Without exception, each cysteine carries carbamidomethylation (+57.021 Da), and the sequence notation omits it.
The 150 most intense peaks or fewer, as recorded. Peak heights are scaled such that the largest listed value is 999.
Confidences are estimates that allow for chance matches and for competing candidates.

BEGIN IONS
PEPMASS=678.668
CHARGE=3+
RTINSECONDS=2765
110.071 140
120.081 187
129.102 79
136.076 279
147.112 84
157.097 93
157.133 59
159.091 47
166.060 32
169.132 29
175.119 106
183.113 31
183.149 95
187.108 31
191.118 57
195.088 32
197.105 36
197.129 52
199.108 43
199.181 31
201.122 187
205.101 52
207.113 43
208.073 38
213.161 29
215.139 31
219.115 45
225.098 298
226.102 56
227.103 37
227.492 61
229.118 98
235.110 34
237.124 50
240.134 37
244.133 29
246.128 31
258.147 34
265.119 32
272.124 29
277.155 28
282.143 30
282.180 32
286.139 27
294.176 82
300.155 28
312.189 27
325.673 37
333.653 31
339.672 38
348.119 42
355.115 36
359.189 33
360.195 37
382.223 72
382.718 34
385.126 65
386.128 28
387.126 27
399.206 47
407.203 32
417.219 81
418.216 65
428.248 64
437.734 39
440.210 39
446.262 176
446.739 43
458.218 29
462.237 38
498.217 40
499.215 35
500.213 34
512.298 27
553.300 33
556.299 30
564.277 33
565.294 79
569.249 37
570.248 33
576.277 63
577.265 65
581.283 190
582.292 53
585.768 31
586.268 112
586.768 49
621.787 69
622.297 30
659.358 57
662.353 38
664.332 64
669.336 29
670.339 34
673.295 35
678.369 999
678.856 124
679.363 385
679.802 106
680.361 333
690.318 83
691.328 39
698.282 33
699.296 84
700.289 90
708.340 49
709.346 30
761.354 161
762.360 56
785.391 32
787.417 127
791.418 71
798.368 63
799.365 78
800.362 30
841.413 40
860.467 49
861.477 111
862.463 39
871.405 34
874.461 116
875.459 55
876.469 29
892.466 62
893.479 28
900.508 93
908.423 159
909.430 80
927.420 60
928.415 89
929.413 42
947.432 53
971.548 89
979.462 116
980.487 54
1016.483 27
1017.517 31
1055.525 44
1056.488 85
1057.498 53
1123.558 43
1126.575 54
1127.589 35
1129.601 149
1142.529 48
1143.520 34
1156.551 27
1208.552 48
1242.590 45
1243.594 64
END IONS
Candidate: LIHGCPITYAFANNWEK
How sure: very strong
Monoisotopic mass: 2032.9829 Da | Explained intensity: 26% | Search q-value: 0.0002 | Protein match: Sulfotransferase 1B1 (SULT1B1, Q3T0Y3) | Taxon: Bos taurus | Measured neutral mass: 2032.982 Da | Order taken from the database: L1-C5, W15-E16
Assignments: 110.071 = imm(H); 120.081 = imm(F); 129.102 = y1-H2O; 136.076 = imm(Y); 147.112 = y1; 159.091 = imm(W); 199.181 = a2; 258.147 = y2-H2O; 282.143 = b5-H2O++; 312.189 = internal PIT; 339.672 = b6++; 355.115 = internal HGC; 437.734 = b8-H2O++; 446.739 = b8++; 462.237 = y3; 576.277 = y4; 581.283 = b5; 582.292 = b5 isotope; 622.297 = y10++; 673.295 = y5-NH3; 690.318 = y5; 761.354 = y6; 762.360 = y6 isotope; 791.418 = b7; 798.368 = y13-H2O++; 871.405 = b15-NH3++; 874.461 = b8-H2O; 875.459 = b8-H2O isotope; 876.469 = b8-H2O 2nd isotope; 892.466 = b8; 908.423 = y7; 909.430 = y7 isotope; 979.462 = y8; 1055.525 = b9; 1126.575 = b10; 1142.529 = y9

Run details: The origin of the sample is Bos taurus. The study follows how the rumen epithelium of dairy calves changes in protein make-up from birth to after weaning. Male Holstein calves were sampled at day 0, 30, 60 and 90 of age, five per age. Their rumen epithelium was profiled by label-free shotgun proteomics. Conditions of this sample: strain: Holstein; material: rumen epithelium. Cleavage enzyme: trypsin. For these measurements the instrument was Q Exactive HF and fragmentation was done by HCD.